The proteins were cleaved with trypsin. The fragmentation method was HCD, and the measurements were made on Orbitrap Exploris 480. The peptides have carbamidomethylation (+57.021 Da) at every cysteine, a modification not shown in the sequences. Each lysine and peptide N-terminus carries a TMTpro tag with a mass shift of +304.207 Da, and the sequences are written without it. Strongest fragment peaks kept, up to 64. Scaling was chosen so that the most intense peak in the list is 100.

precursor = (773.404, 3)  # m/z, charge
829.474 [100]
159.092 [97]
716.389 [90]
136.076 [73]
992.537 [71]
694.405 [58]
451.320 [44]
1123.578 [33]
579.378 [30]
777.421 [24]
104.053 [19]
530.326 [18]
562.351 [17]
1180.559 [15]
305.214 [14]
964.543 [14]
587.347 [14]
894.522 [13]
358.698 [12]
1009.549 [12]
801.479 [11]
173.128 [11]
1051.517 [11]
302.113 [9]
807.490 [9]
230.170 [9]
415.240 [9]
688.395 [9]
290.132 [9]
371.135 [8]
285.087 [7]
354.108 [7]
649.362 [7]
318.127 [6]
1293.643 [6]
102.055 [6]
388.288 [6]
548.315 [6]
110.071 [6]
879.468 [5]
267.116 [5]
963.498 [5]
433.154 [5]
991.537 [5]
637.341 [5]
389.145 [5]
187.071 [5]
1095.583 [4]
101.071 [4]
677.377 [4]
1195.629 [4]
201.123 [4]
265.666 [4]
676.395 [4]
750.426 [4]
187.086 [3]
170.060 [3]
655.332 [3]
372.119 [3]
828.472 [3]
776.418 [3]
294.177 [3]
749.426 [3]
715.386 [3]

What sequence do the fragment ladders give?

Taking the precursor at m/z 773.404 with its charge of 3+, we get a neutral mass of 2317.190 Da.

Take water plus a proton (19.018) as the start and read the y series from the C-terminus:
y1 451.320: +432.302 = K(+304.21)
y2 579.378: +128.058 = Q
y3 694.405: +115.027 = D
y4 807.490: +113.085 = L/I
y5 894.522: +87.032 = S
y6 1009.549: +115.027 = D
y7 1195.629: +186.080 = W
Last y ion to whole peptide (MH+): 1122.57 = residues not identified by this step

b ladder, starting at 1.007 for a proton, read from the N-terminus:
b2 530.326: +529.319 = a gap, perhaps P + Q, after taking off the terminal +304.21
b3 587.347: +57.021 = G
b4 716.389: +129.042 = E
b5 829.474: +113.085 = L/I
b6 992.537: +163.063 = Y
b7 1123.578: +131.041 = M

Sequence with mass gaps: <529.319>GELYMWDSLDQK. I and L are not distinguished.

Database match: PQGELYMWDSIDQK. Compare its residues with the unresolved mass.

[TMTpro]-PQ accounts for the 529.319 gap (calc. 529.318).
Peptide mass: 2317.191 Da (calculated).

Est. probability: 0.99
Fragment assignments:
829.474  b5
159.092  W immonium
716.389  b4
136.076  Y immonium
992.537  b6
694.405  y3
451.320  y1
1123.578  b7
579.378  y2
104.053  M immonium
530.326  b2
562.351  y2-NH3
305.214  whole tag
964.543  a6
587.347  b3
894.522  y5
1009.549  y6
801.479  a5
173.128  int. SI-CO
302.113  int. WD
807.490  y4
688.395  a4
290.132  int. MW-CO
371.135  int. WDS-H2O
318.127  int. MW
102.055  E immonium
433.154  int. MWD
991.537  y6-H2O
389.145  int. WDS
187.071  int. GE
1095.583  a7
101.071  Q immonium
677.377  y3-NH3
1195.629  y7
201.123  int. SI
676.395  y3-H2O